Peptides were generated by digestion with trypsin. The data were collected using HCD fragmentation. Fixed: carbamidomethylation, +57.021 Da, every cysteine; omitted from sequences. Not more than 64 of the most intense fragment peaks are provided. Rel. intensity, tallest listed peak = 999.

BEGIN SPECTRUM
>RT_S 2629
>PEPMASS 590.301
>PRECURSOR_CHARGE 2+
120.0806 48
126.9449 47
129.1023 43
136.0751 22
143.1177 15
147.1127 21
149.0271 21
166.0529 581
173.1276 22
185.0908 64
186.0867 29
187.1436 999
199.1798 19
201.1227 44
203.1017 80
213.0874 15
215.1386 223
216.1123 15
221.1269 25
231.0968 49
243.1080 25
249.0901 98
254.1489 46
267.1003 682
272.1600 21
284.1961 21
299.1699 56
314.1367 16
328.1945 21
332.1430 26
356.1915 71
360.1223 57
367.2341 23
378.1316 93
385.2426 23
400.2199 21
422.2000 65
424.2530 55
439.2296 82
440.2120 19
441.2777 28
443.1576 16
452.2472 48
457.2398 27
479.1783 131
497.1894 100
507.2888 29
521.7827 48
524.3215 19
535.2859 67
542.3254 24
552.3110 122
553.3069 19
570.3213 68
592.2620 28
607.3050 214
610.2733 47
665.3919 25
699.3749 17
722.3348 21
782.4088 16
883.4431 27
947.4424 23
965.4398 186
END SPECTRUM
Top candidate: TIGQGLITETM(ox)
Assignment confidence: 0.99
Lower-ranked matches: none close
PTMs: oxidation on M11
Molecular formula: C49H86N12O19S
Monoisotopic mass: 1178.5853 Da
Explained intensity: 73%
Cleavages seen: 8 of 10
Measured neutral mass: 1178.587 Da
Annotated peaks: y1 = 166.0529 | GQ internal = 186.0867 | a2 = 187.1436 | y2-CH4SO = 203.1017 | TE-H2O internal = 213.0874 | b2 = 215.1386 | TE internal = 231.0968 | GQG internal = 243.1080 | y2-H2O = 249.0901 | b3-H2O = 254.1489 | y2 = 267.1003 | b3 = 272.1600 | GLI internal = 284.1961 | IGQ internal = 299.1699 | y3-CH4SO = 332.1430 | IGQG internal = 356.1915 | y3-H2O = 378.1316 | GLIT internal = 385.2426 | b4 = 400.2199 | b5-H2O = 439.2296 | b5-NH3 = 440.2120 | b5 = 457.2398 | y4-H2O = 479.1783 | y4 = 497.1894 | a6 = 542.3254 | b6-H2O = 552.3110 | b6 = 570.3213 | y5-H2O = 592.2620 | y5 = 610.2733 | b7-H2O = 665.3919 | y9-H2O = 947.4424